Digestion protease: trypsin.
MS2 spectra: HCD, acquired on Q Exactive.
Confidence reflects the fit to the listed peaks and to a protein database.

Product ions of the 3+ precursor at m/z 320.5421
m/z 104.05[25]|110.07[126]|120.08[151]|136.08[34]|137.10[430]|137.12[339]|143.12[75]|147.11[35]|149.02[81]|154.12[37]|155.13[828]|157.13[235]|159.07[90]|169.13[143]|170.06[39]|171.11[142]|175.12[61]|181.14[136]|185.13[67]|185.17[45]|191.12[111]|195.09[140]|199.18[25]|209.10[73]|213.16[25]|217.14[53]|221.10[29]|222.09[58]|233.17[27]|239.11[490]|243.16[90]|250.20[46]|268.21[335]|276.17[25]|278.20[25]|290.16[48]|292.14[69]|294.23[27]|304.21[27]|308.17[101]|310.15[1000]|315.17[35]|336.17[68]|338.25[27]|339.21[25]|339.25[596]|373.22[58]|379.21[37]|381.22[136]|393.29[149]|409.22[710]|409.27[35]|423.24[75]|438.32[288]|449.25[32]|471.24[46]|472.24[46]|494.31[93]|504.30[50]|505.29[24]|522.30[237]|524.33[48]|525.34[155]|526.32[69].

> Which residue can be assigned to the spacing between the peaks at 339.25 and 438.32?
The observed gap, 99.07, agrees with the residue mass of valine (V), 99.07.

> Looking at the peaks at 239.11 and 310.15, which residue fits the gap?
Here the gap is 71.04, a match for alanine (A) with its residue mass of 71.04.

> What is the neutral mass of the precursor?
Neutral mass: 958.604 Da; formula: (m/z − 1.00728) × 3.

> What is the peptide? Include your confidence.
THAVLVALK(+8.01)
Chance of being right: 99%

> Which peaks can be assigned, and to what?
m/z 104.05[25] none|110.07[126] Imm-H|120.08[151] none|136.08[34] none|137.10[430] none|137.12[339] y1-H2O|143.12[75] internal AV-CO|147.11[35] none|149.02[81] none|154.12[37] none|155.13[828] y1|157.13[235] internal AL-CO|159.07[90] none|169.13[143] none|170.06[39] none|171.11[142] internal AV|175.12[61] none|181.14[136] none|185.13[67] internal AL|185.17[45] internal VL-CO|191.12[111] none|195.09[140] none|199.18[25] none|209.10[73] internal HA|213.16[25] internal VL|217.14[53] none|221.10[29] b2-H2O|222.09[58] none|233.17[27] none|239.11[490] b2|243.16[90] none|250.20[46] y2-H2O|268.21[335] y2|276.17[25] none|278.20[25] none|290.16[48] none|292.14[69] b3-H2O|294.23[27] none|304.21[27] none|308.17[101] internal HAV|310.15[1000] b3|315.17[35] none|336.17[68] none|338.25[27] none|339.21[25] none|339.25[596] y3|373.22[58] none|379.21[37] none|381.22[136] a4|393.29[149] none|409.22[710] b4|409.27[35] none|423.24[75] none|438.32[288] y4|449.25[32] none|471.24[46] none|472.24[46] none|494.31[93] a5|504.30[50] b5-H2O|505.29[24] none|522.30[237] b5|524.33[48] none|525.34[155] none|526.32[69] none.

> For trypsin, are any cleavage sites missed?
No missed cleavages.

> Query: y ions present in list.
y1, y2, y3 and y4.

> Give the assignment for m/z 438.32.
m/z 438.32 is assigned as y4, that is, the last 4 residues (VALK), charge 1+.